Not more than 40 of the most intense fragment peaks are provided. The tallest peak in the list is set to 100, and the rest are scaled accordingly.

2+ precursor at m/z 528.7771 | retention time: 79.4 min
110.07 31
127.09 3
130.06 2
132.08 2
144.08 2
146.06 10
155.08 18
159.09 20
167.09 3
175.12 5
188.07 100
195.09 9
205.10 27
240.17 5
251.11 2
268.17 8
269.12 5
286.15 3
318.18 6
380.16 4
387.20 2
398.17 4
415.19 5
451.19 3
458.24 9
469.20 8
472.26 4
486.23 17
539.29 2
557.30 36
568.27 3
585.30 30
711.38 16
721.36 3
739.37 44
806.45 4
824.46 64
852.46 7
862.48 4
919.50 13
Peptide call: HGSTWISLR
Assignment confidence: outside chance
Matched peaks:
| m/z | ion |
|---|---|
| 175.12 | y1 |
| 862.48 | y7 |
| 919.50 | y8 |
| 195.09 | b2 |
| 167.09 | a2 |
| 110.07 | Imm-H |
| 159.09 | Imm-W |

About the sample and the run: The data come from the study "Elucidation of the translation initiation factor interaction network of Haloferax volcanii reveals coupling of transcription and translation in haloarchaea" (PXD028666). The material is from Haloferax volcanii. Proteins were digested with trypsin. Peptides were fragmented with HCD and the spectra were recorded on LTQ Orbitrap Velos.